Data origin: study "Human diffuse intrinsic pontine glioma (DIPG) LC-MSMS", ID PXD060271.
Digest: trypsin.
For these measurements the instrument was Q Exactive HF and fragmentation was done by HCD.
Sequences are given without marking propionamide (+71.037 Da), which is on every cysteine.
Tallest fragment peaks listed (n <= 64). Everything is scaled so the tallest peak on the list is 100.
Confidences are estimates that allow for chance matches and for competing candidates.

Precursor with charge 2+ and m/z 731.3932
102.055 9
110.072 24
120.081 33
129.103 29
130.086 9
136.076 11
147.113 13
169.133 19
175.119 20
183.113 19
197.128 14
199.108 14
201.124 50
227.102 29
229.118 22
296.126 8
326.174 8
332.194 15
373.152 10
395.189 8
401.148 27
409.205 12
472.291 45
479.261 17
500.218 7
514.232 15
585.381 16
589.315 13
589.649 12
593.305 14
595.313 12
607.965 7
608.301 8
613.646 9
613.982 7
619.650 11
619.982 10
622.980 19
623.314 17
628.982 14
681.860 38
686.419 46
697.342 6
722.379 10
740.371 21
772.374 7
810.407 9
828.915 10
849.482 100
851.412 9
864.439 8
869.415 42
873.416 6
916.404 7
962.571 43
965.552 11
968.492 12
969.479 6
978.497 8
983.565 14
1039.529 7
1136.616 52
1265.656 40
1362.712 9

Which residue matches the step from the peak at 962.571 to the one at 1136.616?
The two peaks differ by 174.045; this matches cysteine (C) with propionamide, residue mass 174.046.

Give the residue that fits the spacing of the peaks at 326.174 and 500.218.
The gap is 174.044, which matches cysteine (C) with propionamide, residue mass 174.046.

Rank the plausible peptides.
* VPECLYTLPSLR, 0.99

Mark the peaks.
102.055 is immonium E | 136.076 is immonium Y | 169.133 is a2 | 175.119 is y1 | 183.113 is int(SL-H2O) | 197.128 is b2 | 199.108 is int(PE-CO) | 201.124 is int(SL) | 227.102 is int(PE) | 326.174 is b3 | 401.148 is int(PEC) | 472.291 is y4 | 500.218 is b4 | 514.232 is int(PECL) | 585.381 is y5 | 681.860 is y11++ | 686.419 is y6 | 722.379 is precursor-H2O++ | 849.482 is y7 | 962.571 is y8 | 1136.616 is y9 | 1265.656 is y10 | 1362.712 is y11

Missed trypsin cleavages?
No.

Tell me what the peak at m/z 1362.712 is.
That peak, m/z 1362.712, is y11: the last 11 residues (PECLYTLPSLR), charge 1+.

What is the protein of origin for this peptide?
Protein flightless-1 homolog (FLII, Q13045), residues 238 to 249.

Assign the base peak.
The annotation at m/z 849.482 is y7, which stands for the last 7 residues (YTLPSLR), charge 1+.